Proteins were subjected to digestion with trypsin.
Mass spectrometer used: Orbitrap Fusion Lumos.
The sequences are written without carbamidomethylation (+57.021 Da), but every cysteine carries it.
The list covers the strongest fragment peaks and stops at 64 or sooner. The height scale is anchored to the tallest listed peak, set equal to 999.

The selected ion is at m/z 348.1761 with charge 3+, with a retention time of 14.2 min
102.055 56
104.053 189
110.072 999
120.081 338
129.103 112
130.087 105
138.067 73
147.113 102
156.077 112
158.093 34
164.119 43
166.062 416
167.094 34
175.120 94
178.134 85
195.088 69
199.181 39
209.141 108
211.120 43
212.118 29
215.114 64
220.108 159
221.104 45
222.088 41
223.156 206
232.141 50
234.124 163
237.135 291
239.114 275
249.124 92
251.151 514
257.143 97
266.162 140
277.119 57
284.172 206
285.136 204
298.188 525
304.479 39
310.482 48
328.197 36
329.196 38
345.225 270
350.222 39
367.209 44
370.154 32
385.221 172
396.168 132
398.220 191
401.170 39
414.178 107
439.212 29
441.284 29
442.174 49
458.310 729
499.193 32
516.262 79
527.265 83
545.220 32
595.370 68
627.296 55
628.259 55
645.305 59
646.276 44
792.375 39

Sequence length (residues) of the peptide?
8 amino acid residues.

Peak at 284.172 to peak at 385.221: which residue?
The difference is 101.049, which corresponds to threonine (T), residue mass 101.048.

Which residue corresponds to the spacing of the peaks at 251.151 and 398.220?
Delta = 147.069; match: phenylalanine (F) (residue mass 147.068).

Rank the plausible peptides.
LHFEMTHK [99%]

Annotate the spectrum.
imm E 102.055; imm M 104.053; imm H 110.072; imm F 120.081; y1-H2O 129.103; y1-NH3 130.087; y1 147.113; a2 223.156; b2 251.151; y2-H2O 266.162; y2 284.172; y7 3+ 310.482; y3-H2O 367.209; internal MTH 370.154; y3 385.221; internal HFE-H2O 396.168; b3 398.220; internal HFE 414.178; y4 516.262; b4 527.265; internal HFEM 545.220; y5-H2O 627.296; y5 645.305; y6 792.375